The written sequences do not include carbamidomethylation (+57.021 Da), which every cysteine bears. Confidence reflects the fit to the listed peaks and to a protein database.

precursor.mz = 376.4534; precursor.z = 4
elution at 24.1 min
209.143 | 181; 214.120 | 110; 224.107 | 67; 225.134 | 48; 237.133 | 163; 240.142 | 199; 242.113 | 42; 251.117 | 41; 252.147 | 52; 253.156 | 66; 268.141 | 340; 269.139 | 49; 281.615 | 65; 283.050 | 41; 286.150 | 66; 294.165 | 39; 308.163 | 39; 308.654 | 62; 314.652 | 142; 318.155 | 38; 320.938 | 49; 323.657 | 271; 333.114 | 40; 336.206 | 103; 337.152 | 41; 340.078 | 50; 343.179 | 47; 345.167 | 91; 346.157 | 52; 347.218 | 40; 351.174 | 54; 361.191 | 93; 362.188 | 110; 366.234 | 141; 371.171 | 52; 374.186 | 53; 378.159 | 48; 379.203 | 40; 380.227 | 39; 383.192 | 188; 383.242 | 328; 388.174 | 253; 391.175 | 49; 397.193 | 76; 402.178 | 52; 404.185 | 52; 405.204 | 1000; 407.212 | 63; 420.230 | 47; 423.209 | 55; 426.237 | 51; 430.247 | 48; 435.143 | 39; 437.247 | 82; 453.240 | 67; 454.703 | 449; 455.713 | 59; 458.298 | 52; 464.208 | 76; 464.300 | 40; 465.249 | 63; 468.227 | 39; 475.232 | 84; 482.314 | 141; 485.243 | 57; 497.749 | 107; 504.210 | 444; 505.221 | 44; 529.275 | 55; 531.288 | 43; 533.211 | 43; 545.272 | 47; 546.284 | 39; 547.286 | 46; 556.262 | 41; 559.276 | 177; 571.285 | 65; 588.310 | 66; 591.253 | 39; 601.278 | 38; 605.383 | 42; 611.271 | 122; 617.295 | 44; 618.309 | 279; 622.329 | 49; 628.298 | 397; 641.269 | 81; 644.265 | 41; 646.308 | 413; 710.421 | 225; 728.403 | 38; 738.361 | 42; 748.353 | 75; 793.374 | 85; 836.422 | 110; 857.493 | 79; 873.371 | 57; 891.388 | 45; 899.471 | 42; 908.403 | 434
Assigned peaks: no ion series assigned
Interpretation: unidentified

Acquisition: Organism of origin: Adineta vaga. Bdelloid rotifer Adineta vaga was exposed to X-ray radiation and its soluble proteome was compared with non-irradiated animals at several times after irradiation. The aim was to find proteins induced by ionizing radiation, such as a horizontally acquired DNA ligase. Sample conditions: material: whole animal soluble protein extract. Proteins were digested with trypsin. Analysis was carried out on timsTOF Pro.